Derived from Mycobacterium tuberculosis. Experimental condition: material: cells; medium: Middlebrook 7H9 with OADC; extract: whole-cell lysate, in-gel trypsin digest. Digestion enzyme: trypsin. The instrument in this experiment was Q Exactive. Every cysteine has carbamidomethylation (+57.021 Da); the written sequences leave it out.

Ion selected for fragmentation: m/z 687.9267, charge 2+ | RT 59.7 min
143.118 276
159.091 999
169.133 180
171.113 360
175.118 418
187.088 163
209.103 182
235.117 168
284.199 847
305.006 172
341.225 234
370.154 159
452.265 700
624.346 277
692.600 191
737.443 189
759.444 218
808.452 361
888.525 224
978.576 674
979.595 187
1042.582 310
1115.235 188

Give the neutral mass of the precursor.
1373.839 Da. Working: subtract the proton mass 1.00728 from the m/z, then multiply by 2.

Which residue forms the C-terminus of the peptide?
Lysine [K].

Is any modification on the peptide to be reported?
None.

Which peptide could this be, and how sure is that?
GLLLGIALTAPHAK
Confidence: very high

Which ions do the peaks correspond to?
452.265 = y4, 624.346 = y6, 737.443 = y7, 808.452 = y8, 978.576 = y10, 171.113 = b2, 284.199 = b3, 143.118 = a2, 209.103 = internal HA, 235.117 = internal PH

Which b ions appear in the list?
b2 and b3.

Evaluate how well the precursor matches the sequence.
A theoretical m/z of 687.9270 puts the error at -0.5 ppm.

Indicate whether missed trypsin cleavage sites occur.
No, none.